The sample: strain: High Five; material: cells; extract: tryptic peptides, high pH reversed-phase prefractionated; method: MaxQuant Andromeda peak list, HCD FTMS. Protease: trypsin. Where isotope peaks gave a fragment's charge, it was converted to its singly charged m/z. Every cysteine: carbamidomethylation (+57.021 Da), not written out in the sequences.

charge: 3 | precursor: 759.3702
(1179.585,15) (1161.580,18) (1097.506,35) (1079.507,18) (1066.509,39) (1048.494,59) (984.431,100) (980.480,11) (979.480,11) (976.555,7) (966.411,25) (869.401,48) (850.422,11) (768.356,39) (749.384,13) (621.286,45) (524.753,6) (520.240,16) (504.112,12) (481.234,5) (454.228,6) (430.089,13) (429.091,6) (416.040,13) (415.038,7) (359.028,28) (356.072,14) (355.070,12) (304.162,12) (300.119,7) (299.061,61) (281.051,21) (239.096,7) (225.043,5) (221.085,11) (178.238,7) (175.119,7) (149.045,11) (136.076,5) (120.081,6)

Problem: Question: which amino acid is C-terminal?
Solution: Arginine (R)

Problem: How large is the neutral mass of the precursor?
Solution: First m/z − 1.00728, then × 3: 2275.089 Da.

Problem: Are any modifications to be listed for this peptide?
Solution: Nope.

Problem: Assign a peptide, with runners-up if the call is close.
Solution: IPNEPPTTESLLDTFTSEER [99%]

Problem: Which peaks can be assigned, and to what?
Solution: 175.12 y1, 304.16 y2, 520.24 y4, 621.29 y5, 768.36 y6, 869.40 y7, 984.43 y8, 1097.51 y9, 454.23 b4, 749.38 b7, 850.42 b8, 979.48 b9, 1066.51 b10, 1179.59 b11, 966.41 y8-H2O, 1079.51 y9-H2O, 1048.49 b10-H2O, 1161.58 b11-H2O, 120.08 imm F, 980.48 b9+i

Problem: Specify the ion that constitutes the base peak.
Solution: At m/z 984.431: y8, corresponding to the last 8 residues (DTFTSEER), charge 1+.

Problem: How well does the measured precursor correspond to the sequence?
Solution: Error in ppm: +1.4 (calculated m/z 759.3691).

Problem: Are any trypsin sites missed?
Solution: No.

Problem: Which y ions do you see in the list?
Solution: y1, y2, y4, y5, y6, y7, y8 and y9.